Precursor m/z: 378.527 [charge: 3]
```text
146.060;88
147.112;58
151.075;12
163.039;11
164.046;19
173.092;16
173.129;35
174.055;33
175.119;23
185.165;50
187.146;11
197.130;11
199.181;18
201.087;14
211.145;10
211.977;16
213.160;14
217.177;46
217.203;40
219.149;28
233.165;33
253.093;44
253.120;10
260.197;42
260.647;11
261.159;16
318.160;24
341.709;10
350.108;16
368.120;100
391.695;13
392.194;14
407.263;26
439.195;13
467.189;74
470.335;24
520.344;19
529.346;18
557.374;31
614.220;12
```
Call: DHDVM(ox)LFLK
Assignment confidence: firm
Alternative assignments: none close
Modifications: oxidation on M5
Theoretical neutral mass: 1132.5587 Da
Share of listed intensity explained: 37%
Cleavages seen: 7 of 8
Taxon: Homo sapiens
Precursor neutral mass: 1132.559 Da
Assigned peaks: 147.112 y1, 253.093 b2, 260.197 y2, 350.108 b3-H2O, 368.120 b3, 407.263 y3, 439.195 a4, 467.189 b4, 520.344 y4, 614.220 b5

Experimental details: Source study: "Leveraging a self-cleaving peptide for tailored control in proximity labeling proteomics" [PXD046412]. Sample species: Homo sapiens. Sample conditions: material: cells; extract: streptavidin pull-down of biotinylated proteins. Proteins were cut into peptides with trypsin. Mass spectrometer: Q Exactive HF. Where isotope peaks gave a fragment's charge, it was converted to its singly charged m/z.